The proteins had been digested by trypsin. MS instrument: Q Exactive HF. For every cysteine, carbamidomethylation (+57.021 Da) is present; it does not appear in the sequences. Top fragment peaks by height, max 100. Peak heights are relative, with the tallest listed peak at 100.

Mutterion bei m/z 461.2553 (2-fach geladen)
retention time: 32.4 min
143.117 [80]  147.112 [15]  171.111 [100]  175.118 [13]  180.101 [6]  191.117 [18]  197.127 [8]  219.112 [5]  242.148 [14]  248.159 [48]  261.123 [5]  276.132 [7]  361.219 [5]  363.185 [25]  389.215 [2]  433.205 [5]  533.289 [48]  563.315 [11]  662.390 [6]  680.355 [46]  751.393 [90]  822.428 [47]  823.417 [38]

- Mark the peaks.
  - 147.11: y(1) +K
- 248.16: y(2) +T
- 363.19: y(3) +D
- 533.29: y(5) +GI
- 680.36: y(6) +F
- 751.39: y(7) +A
- 822.43: y(8) +A
- 171.11: b(2) +VA
- 242.15: b(3) +A
- 389.22: b(4) +F
- 143.12: a(2)
- 361.22: a(4)
- 191.12: int(AF-CO)
- 219.11: int(AF)
- 276.13: int(AFG)
- 433.21: int(FGID)

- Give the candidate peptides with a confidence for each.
  VAAFGIDTK
Est. probability: 99%

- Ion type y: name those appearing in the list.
  y1, y2, y3, y5, y6, y7 and y8.

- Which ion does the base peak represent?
  m/z 171.111 represents b(2), namely the first 2 residues (VA), charge 1+.

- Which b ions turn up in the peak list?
  b2, b3 and b4.

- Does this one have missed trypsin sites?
  Zero missed sites.